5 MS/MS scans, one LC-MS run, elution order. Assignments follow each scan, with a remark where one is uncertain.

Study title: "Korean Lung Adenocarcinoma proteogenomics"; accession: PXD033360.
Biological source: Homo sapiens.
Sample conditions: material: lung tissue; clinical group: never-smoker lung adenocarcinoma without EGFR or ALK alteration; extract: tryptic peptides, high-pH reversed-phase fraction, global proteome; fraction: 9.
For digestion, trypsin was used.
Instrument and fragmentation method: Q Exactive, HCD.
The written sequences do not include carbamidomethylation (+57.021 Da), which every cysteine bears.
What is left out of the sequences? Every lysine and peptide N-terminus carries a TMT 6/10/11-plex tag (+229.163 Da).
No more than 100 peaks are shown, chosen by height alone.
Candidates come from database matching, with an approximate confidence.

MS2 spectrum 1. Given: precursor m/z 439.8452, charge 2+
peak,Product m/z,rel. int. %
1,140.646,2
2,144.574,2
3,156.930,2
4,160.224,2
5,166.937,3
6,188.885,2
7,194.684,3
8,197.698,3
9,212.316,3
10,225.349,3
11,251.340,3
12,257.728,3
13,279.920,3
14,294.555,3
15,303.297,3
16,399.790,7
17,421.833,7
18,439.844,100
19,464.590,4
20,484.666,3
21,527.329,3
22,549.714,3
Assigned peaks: none
Top candidate: not identified

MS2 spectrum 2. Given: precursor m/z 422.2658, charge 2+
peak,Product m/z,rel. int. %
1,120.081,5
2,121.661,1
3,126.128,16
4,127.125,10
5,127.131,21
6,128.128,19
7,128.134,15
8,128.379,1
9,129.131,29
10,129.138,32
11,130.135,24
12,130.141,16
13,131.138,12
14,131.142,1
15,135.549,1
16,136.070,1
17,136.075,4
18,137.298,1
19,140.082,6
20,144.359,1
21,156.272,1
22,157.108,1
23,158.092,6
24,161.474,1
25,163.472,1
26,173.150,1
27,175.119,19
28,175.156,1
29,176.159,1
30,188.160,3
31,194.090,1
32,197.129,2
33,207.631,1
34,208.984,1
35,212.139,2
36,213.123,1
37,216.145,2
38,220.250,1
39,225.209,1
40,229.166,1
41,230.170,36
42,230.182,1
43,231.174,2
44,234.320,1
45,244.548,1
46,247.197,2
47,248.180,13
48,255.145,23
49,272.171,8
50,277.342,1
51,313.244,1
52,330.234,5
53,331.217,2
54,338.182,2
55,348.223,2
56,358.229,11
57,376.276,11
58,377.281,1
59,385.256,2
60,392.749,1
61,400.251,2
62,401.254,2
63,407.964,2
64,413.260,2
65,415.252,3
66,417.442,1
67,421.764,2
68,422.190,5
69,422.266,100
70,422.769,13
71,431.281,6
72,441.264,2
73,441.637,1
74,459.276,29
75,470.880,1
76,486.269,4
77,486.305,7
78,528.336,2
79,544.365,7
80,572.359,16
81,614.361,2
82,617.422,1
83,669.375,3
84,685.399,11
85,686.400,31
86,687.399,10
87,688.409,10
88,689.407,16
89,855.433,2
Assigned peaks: none
Top candidate: not identified

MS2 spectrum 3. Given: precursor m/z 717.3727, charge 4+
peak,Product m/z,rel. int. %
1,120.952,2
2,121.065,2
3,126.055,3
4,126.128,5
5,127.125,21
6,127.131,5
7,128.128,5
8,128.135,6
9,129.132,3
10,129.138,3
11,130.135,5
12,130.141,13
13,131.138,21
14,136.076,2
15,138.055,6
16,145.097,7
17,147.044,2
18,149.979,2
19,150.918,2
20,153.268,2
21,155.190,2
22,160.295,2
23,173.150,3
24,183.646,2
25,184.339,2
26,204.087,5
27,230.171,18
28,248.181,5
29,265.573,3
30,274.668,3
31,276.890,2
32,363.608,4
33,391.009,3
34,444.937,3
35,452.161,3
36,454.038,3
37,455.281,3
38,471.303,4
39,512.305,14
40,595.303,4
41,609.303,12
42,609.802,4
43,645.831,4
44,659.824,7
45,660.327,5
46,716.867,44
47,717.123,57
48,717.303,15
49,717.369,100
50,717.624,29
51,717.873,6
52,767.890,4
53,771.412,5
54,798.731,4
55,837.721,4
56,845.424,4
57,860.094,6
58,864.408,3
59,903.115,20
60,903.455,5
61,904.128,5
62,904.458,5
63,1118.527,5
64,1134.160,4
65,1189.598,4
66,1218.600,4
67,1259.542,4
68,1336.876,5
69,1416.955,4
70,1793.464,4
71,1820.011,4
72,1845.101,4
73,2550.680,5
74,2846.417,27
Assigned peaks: none
Top candidate: no peptide assigned

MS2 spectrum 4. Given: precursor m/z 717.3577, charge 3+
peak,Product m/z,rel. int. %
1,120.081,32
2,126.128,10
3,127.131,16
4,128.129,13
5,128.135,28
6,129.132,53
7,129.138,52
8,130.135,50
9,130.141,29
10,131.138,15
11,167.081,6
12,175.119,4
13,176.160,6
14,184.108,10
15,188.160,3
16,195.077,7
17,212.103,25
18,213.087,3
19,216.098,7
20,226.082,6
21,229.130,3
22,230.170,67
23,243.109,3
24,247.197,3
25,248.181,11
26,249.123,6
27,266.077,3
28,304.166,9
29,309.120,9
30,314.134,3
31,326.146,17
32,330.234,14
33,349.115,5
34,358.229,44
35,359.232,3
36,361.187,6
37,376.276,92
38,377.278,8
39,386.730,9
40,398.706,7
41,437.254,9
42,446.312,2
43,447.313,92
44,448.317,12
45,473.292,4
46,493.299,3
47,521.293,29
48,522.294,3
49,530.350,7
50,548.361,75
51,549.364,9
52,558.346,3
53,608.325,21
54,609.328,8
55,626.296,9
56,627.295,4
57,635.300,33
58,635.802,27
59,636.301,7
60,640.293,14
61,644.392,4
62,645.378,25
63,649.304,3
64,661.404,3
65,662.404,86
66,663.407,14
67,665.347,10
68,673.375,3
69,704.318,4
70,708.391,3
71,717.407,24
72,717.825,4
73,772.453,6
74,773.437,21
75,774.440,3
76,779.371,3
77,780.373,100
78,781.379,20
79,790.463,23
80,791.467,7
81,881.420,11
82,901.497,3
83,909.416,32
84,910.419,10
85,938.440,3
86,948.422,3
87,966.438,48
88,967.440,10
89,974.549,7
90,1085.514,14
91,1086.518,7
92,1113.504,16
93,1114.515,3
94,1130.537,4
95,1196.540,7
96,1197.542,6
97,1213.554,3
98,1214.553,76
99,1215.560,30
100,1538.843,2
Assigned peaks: none
Top candidate: unassigned

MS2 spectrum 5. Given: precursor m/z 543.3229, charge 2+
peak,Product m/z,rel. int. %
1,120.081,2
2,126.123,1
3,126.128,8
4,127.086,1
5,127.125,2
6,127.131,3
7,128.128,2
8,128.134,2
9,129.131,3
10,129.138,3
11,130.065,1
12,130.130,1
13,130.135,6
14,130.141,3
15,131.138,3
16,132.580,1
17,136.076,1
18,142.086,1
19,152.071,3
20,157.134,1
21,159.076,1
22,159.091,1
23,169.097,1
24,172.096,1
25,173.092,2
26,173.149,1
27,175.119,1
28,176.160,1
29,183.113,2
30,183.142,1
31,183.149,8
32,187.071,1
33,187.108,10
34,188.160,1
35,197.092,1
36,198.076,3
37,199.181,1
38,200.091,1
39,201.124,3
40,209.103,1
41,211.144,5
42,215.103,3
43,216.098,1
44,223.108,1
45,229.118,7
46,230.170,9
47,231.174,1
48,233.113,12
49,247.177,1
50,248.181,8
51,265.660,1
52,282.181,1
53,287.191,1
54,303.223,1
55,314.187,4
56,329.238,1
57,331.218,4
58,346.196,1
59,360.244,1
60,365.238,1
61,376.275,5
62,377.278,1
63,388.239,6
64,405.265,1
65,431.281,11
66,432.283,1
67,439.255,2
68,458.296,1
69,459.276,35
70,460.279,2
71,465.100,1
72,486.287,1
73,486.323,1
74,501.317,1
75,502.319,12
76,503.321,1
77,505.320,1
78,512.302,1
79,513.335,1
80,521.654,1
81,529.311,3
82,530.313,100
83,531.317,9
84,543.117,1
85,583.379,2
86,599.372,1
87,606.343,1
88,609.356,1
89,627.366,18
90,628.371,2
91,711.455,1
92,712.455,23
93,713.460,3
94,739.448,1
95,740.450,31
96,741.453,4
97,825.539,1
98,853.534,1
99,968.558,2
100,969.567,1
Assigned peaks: none
Top candidate: none found